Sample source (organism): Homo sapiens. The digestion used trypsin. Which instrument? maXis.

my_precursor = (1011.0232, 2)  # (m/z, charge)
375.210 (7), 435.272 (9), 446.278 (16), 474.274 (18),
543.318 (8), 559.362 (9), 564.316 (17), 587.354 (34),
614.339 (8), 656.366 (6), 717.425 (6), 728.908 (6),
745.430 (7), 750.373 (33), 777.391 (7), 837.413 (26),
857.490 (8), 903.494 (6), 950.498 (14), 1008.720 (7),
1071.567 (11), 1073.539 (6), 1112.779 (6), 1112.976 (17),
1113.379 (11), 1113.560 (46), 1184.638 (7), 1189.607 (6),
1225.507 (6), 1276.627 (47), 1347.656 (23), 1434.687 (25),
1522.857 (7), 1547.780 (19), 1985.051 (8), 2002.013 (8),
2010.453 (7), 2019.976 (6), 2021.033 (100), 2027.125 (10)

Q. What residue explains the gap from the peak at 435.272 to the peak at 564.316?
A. The observed gap, 129.044, agrees with the residue mass of glutamate (E), 129.043.

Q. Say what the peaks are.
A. 2021.033 is precursor, 1276.627 is y10, 1113.560 is y9, 587.354 is b6, 750.373 is y6, 837.413 is y7, 1434.687 is y12, 1347.656 is y11, 1547.780 is y13, 474.274 is b5, 564.316 is y4, 446.278 is a5, 950.498 is y8, 1071.567 is b10, 559.362 is a6, 435.272 is y3, 745.430 is b8, 1184.638 is b11

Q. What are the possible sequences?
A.
1) FVGGLLSAYYLSGEEIFR - very strong, 99%

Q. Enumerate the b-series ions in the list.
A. b5, b6, b8, b10 and b11.

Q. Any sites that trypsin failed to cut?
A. None present.

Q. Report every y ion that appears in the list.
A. y3, y4, y6, y7, y8, y9, y10, y11, y12 and y13.

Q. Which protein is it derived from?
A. Mannosyl-oligosaccharide 1,2-alpha-mannosidase IA (MAN1A1, P33908), residues 285 to 302.